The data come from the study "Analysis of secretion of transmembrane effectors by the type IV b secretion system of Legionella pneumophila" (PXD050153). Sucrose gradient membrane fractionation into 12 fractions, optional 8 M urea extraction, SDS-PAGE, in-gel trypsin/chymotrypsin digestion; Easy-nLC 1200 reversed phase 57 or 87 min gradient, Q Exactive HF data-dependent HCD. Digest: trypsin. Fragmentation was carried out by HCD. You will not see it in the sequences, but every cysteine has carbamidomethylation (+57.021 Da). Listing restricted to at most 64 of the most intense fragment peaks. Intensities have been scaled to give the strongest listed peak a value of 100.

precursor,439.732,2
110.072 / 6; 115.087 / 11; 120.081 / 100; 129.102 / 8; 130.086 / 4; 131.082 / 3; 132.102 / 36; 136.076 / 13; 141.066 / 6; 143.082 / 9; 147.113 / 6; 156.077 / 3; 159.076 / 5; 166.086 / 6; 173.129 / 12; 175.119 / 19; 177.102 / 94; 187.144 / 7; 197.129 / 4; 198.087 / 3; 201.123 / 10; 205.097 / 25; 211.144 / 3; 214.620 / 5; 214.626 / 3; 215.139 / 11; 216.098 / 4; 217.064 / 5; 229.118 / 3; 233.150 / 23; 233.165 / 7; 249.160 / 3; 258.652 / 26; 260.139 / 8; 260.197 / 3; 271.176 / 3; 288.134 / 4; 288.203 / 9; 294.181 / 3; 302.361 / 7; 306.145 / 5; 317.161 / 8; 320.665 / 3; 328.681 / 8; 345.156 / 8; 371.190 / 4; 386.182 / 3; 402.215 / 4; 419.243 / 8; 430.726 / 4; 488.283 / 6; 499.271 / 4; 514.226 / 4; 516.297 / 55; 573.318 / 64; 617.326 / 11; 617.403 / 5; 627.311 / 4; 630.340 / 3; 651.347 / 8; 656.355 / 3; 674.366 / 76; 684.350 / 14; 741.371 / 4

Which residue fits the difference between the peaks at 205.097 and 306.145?
Subtraction gives 101.048, which matches the residue mass of threonine (T) (101.048).

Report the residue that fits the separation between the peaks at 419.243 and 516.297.
gap=97.054; residue=proline (P); residue mass=97.053

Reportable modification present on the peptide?
No reportable modification.

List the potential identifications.
GFTGPMLR (prob. 99%)

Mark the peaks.
- F immonium, 120.081
- int TG-CO, 131.082
- int TG-H2O, 141.066
- int TG, 159.076
- y1, 175.119
- a2, 177.102
- b2, 205.097
- y4^2, 258.652
- y2-NH3, 271.176
- b3-H2O, 288.134
- y2, 288.203
- b3, 306.145
- y6-H2O^2, 328.681
- b4-H2O, 345.156
- y3-NH3, 402.215
- y3, 419.243
- parent-H2O^2, 430.726
- y4-NH3, 499.271
- y4, 516.297
- y5, 573.318
- y6-H2O, 656.355
- y6, 674.366

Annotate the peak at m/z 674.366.
m/z 674.366: y6, the last 6 residues (TGPMLR), charge 1+.

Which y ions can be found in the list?
y1, y2, y3, y4, y5 and y6.